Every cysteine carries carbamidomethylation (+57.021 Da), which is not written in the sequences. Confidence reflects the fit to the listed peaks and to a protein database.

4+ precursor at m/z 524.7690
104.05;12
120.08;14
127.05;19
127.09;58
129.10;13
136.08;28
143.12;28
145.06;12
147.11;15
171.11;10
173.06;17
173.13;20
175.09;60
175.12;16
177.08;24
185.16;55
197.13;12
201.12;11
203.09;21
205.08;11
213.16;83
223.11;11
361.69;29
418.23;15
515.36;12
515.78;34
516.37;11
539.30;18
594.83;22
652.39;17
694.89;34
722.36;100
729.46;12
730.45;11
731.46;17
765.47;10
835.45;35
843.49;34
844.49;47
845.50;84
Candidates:
* GDDSYGISLATNHLIGLGHR 0.90
Explained intensity: 16%
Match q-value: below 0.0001
Precursor neutral mass: 2095.047 Da
Order not fixed by the main ion series: G1-D2, D3-I7, S8-L9, A10-H13, G16-H19
Fragment annotation: imm(Y) at 136.08, a_2 at 145.06, b_2 at 173.06, y_1 at 175.12, y_5 at 539.30, y_11++ at 594.83, y_6 at 652.39, y_13++ at 694.89, y_7 at 765.47

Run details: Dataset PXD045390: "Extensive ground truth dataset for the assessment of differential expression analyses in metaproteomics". Digestion of the proteins employed trypsin. The measurements used Orbitrap Exploris 480 as the mass spectrometer and HCD for fragmentation.